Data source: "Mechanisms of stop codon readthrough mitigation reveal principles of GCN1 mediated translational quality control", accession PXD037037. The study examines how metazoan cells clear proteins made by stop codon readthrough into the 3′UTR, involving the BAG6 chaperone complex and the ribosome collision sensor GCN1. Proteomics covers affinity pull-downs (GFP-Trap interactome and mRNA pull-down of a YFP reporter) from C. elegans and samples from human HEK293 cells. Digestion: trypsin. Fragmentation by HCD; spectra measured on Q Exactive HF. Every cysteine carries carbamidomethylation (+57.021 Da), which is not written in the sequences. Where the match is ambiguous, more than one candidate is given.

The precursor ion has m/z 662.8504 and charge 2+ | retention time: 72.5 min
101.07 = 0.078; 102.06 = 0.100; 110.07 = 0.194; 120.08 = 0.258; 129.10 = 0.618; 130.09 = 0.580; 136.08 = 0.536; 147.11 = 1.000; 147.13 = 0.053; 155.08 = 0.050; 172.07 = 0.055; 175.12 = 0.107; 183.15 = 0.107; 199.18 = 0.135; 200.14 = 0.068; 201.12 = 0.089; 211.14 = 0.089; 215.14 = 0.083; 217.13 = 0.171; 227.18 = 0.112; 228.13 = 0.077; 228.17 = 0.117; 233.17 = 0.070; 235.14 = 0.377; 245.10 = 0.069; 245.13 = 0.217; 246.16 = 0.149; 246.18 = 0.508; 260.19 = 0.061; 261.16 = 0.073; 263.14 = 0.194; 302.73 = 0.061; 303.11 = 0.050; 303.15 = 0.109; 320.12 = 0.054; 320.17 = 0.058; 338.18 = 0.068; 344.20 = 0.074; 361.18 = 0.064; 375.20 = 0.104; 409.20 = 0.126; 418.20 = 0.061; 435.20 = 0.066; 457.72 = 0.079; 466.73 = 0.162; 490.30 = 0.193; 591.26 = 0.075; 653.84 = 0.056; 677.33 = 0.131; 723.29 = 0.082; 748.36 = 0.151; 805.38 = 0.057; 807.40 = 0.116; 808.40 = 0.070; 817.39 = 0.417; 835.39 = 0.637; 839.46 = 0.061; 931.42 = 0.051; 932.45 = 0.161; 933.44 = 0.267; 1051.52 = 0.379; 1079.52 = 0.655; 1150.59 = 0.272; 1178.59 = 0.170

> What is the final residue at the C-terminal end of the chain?
Residue: lysine (K).

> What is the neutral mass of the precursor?
A neutral mass of 1323.686 Da follows from (m/z − 1.00728) × 2.

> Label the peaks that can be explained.
y1 +K 147.11, y2 +V 246.18, y4 +PF 490.30, b2 +YR 320.17, b3 +D 435.20, b5 +LE 677.33, b6 +A 748.36, b7 +S 835.39, b7++ 418.20, b8 +P 932.45, b8++ 466.73, b9 +F 1079.52, b10 +V 1178.59, y1-H2O 129.10, y1-NH3 130.09, b2-NH3 303.15, b7-H2O 817.39, b7-H2O++ 409.20, b8-H2O++ 457.72, a7 807.40, a9 1051.52, a10 1150.59, precursor-H2O++ 653.84, int PF-CO 217.13, int PF 245.13, int PFV 344.20, E immonium 102.06, F immonium 120.08, Y immonium 136.08

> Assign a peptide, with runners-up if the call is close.
YRDLEASPFVK
Certainty: firm
Next best: n/a

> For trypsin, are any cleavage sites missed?
The number of missed sites is 1: after R2.